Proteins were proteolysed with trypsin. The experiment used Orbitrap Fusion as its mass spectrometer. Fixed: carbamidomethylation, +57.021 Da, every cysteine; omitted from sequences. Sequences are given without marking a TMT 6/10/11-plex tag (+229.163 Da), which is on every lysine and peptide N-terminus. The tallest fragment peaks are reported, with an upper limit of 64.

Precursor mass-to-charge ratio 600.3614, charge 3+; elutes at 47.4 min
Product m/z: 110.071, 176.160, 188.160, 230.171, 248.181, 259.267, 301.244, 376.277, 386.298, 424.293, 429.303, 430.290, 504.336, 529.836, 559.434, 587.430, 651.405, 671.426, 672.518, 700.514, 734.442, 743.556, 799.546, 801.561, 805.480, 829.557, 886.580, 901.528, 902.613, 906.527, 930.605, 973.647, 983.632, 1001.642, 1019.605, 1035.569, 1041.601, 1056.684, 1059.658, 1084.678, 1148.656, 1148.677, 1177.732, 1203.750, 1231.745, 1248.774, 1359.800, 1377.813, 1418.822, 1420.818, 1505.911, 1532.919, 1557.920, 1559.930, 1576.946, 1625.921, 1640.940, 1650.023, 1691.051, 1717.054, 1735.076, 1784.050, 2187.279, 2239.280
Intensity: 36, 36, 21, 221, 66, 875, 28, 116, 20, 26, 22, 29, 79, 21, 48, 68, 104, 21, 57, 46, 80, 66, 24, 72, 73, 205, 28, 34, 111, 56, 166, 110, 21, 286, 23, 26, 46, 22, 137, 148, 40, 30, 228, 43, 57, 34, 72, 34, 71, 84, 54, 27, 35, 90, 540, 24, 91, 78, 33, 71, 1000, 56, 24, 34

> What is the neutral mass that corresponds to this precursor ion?
The value is 1798.062 Da, the product of (m/z − 1.00728) and 3.

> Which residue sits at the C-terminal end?
The residue is lysine (K).

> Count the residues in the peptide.
9 residues in total.

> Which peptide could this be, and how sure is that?
KLETAM(ox)FQK
ID confidence: 0.99

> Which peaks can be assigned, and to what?
230.171: cleaved tag | 376.277: y1 | 504.336: y2 | 559.434: a1 | 587.430: b1 | 651.405: y3 | 672.518: a2 | 700.514: b2 | 734.442: y4-CH4SO | 801.561: a3 | 805.480: y5-CH4SO | 829.557: b3 | 902.613: a4 | 906.527: y6-CH4SO | 930.605: b4 | 973.647: a5 | 983.632: b5-H2O | 1001.642: b5 | 1035.569: y7-CH4SO | 1084.678: b6-CH4SO | 1148.656: y8-CH4SO | 1148.677: b6 | 1231.745: b7-CH4SO | 1359.800: b8-CH4SO

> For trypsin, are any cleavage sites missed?
Number missed: 1, directly after K1.